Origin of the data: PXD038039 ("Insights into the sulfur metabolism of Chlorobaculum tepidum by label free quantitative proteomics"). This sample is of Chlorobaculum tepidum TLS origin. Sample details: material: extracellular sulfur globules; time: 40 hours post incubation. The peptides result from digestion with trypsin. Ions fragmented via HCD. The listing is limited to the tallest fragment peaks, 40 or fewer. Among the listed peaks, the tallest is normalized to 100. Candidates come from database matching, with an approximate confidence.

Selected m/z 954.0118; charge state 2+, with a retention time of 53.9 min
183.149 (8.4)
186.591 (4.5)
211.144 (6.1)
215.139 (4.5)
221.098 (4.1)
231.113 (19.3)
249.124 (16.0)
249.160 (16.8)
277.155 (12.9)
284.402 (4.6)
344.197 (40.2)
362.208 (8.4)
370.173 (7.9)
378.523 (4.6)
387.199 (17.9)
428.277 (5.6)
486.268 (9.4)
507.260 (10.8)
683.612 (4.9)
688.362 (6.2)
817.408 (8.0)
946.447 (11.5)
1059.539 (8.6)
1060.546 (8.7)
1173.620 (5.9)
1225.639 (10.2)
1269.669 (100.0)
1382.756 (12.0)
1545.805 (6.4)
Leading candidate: FTIYLPLIEETTVPDR
Match probability: 99%
Alternatives: none
Modified residues: none; Chemical formula: C89H139N19O27; Calculated mass: 1906.0088 Da; Matched intensity: 88%; Source protein: histidine kinase (CT0531, Q8KF01)
Labelled peaks: LP-CO internal at 183.15, LP internal at 211.14, TI internal at 215.14, b2-H2O at 231.11, b2 at 249.12, IY-CO internal at 249.16, IY internal at 277.16, b3-H2O at 344.20, b3 at 362.21, y3-NH3 at 370.17, y3 at 387.20, y4 at 486.27, b4-H2O at 507.26, y6 at 688.36, y7 at 817.41, y8 at 946.45, y9 at 1059.54, y9 13C at 1060.55, y11 at 1269.67, y12 at 1382.76, y13 at 1545.81